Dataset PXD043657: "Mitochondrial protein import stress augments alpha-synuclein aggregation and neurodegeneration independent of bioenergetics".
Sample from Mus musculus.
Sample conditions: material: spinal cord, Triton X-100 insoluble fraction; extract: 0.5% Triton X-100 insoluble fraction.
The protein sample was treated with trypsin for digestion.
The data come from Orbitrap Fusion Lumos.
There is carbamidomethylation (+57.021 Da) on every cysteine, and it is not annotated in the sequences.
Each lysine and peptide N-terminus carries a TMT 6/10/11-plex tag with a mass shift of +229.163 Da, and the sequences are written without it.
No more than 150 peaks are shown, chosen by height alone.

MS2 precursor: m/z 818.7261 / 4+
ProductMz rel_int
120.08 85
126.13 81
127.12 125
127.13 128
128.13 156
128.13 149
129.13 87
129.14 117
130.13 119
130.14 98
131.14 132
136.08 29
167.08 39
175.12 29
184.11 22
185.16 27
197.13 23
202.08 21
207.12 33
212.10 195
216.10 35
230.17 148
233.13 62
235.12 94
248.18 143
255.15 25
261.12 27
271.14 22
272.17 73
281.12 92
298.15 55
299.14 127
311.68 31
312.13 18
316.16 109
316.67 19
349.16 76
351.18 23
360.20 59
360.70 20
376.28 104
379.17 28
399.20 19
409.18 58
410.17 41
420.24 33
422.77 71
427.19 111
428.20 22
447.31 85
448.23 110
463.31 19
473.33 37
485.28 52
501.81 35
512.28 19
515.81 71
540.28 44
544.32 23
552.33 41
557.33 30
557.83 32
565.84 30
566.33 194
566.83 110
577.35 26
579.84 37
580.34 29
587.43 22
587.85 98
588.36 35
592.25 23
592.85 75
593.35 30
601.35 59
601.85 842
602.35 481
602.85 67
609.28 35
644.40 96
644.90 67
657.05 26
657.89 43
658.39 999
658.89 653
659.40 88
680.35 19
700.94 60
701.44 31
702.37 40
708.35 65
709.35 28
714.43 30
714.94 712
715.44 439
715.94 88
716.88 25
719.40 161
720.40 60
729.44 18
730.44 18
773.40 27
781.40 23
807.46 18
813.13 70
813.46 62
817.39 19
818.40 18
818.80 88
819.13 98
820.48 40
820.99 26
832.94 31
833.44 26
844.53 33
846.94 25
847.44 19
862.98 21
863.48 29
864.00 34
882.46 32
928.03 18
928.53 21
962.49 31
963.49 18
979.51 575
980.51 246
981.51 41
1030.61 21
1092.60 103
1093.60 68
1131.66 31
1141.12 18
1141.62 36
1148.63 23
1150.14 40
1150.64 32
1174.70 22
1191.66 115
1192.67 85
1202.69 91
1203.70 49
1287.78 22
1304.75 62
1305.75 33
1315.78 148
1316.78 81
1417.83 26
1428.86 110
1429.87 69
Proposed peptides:
- KQEWTAIIPNSQLIVIPYPHNVPR - very strong, 99%
Theoretical neutral mass: 3270.8647 Da
Error: +3.2 ppm
Share of listed intensity explained: 80%
Cleavages seen: 20 of 23
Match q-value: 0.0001
Protein match: T-cell immunomodulatory protein (Itfg1, Q99KW9)
Matched peaks: 126.13: reporter, 127.12: reporter, 127.13: reporter, 128.13: reporter, 128.13: reporter, 129.13: reporter, 129.14: reporter, 130.13: reporter, 130.14: reporter, 131.14: reporter, 136.08: imm(Y), 175.12: y1, 184.11: internal PN-28, 197.13: internal VP, 202.08: internal NS, 207.12: internal PH-28, 212.10: internal PN, 216.10: internal SQ, 230.17: whole tag, 233.13: internal PY-28, 235.12: internal PH, 255.15: y2-17, 261.12: internal PY, 272.17: y2, 281.12: internal PNS-18, 299.14: internal PNS, 311.68: y5(2+), 349.16: internal PHN, 351.18: internal HNV, 360.20: y6(2+), 360.70: y6(2+) isotope, 422.77: b3(2+), 427.19: internal PNSQ, 428.20: internal PNSQ isotope, 448.23: internal PHNV, 485.28: y4, 515.81: b4(2+), 540.28: internal PNSQL, 557.33: b5-18(2+), 557.83: b5-18(2+) isotope, 566.33: b5(2+), 566.83: b5(2+) isotope, 587.43: b1, 592.85: b6-18(2+), 593.35: b6-18(2+) isotope, 601.85: b6(2+), 602.35: b6(2+) isotope, 602.85: b6(2+) 2nd isotope, 609.28: internal PYPHN, 658.39: b7(2+), 658.89: b7(2+) isotope, 659.40: b7(2+) 2nd isotope, 702.37: y6-17, 708.35: internal PYPHNV, 709.35: internal PYPHNV isotope, 714.94: b8(2+), 715.44: b8(2+) isotope, 715.94: b8(2+) 2nd isotope, 719.40: y6, 720.40: y6 isotope, 820.48: b10(2+), 820.99: b10(2+) isotope, 844.53: b3, 864.00: b11(2+), 882.46: y7, 928.03: b12(2+), 928.53: b12(2+) isotope, 962.49: y8-17, 963.49: y8-17 isotope, 979.51: y8, 980.51: y8 isotope, 981.51: y8 2nd isotope, 1030.61: b4, 1092.60: y9, 1093.60: y9 isotope, 1131.66: b5, 1174.70: a6, 1191.66: y10, 1192.67: y10 isotope, 1202.69: b6, 1203.70: b6 isotope, 1287.78: a7, 1304.75: y11, 1305.75: y11 isotope, 1315.78: b7, 1316.78: b7 isotope, 1417.83: y12, 1428.86: b8, 1429.87: b8 isotope